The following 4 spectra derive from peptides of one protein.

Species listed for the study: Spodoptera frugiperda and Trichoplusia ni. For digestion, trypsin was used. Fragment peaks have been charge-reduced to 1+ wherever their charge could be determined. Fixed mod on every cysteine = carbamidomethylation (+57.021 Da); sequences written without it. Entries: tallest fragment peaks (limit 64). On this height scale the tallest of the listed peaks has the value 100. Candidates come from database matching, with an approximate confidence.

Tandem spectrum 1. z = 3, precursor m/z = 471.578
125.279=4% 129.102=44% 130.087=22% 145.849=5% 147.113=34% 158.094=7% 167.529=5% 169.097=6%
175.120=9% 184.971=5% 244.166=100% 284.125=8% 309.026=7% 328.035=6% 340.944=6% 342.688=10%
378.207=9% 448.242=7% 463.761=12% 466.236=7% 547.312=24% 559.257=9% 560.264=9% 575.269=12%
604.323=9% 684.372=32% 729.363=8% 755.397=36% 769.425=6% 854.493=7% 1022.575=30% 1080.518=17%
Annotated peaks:
y1 147.113
y4 448.242
y5 547.312
y6 684.372
y6++ 342.688
y7++ 378.207
y10 1022.575
b5 559.257
b7 729.363
b10 1080.518
y1-H2O 129.102
y1-NH3 130.087
b11-H2O++ 575.269
internal PA 169.097
internal DPA 284.125
Peptide call: KM[Oxidation]DPAVAHVDSVK
Confidence: 99%
Could also be: none close

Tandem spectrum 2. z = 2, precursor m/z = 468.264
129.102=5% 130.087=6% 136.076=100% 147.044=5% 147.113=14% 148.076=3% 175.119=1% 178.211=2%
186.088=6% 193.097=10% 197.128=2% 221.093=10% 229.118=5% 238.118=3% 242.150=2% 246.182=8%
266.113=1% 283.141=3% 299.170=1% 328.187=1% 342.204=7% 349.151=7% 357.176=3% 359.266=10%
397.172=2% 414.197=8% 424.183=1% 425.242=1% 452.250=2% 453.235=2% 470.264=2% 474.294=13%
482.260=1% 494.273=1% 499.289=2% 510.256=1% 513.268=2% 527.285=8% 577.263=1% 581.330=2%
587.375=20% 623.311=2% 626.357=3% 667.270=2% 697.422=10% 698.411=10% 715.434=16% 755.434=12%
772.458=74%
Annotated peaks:
y1 147.113
y2 246.182
y3 359.266
y4 474.294
y5 587.375
y6 715.434
y7 772.458
b2 221.093
b3 349.151
b5 577.263
y1-H2O 129.102
y1-NH3 130.087
y6-H2O 697.422
y6-NH3 698.411
y7-NH3 755.434
a2 193.097
internal GQ 186.088
internal ID 229.118
internal QI 242.150
internal GQI 299.170
internal DLV 328.187
internal IDL 342.204
internal QID 357.176
internal GQID 414.197
internal QIDL 470.264
immonium Y 136.076
Peptide call: YGQIDLVK
Confidence: 99%
Could also be: none close

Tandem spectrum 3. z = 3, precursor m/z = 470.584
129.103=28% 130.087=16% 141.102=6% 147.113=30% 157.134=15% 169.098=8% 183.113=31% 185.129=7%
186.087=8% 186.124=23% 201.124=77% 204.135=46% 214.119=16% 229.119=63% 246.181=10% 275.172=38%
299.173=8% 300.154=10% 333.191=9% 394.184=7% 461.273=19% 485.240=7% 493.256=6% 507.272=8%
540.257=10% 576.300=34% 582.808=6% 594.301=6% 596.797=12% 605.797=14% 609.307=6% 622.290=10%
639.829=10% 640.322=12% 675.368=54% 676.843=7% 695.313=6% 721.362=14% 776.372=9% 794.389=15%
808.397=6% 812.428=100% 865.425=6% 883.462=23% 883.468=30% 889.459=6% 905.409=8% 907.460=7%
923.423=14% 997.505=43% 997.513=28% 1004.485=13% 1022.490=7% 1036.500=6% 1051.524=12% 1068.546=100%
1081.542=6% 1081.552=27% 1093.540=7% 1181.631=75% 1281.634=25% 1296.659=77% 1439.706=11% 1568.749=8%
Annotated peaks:
y1 147.113
y2 204.135
y3 275.172
y5 461.273
y6 576.300
y7 675.368
y8 812.428
y9 883.462
y10 997.505
y11 1068.546
y12 1181.631
y13 1296.659
b2 229.119
b10 1036.500
y1-H2O 129.103
y1-NH3 130.087
y2-H2O 186.124
y11-NH3 1051.524
y12-NH3++ 582.808
y13-H2O++ 639.829
y13-NH3++ 640.322
a2 201.124
internal LA-CO 157.134
internal LA 185.129
internal AN 186.087
internal LAN 299.173
internal DLA 300.154
internal ANAH 394.184
Peptide call: LDLANAHVDSVAGK
Confidence: 99%
Could also be: none close

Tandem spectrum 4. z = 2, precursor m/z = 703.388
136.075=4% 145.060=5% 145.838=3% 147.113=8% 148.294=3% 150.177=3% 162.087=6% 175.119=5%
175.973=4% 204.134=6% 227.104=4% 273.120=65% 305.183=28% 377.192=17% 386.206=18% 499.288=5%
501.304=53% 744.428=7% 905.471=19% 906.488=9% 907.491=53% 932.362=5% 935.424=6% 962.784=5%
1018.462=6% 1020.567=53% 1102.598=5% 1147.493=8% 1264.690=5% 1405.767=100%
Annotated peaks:
y1 147.113
y2 204.134
y3 305.183
y5 501.304
y7 744.428
y8 907.491
y9 1020.567
b2 145.060
b3 273.120
b4 386.206
b5 499.288
b8 905.471
precursor 1405.767
immonium Y 136.075
Peptide call: SGQILYKDPVTGK
Confidence: 99%
Could also be: none close

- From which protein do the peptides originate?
  Protein 4.1 homolog isoform X1 (LOC113494423, A0A7E5VJS5, Trichoplusia ni).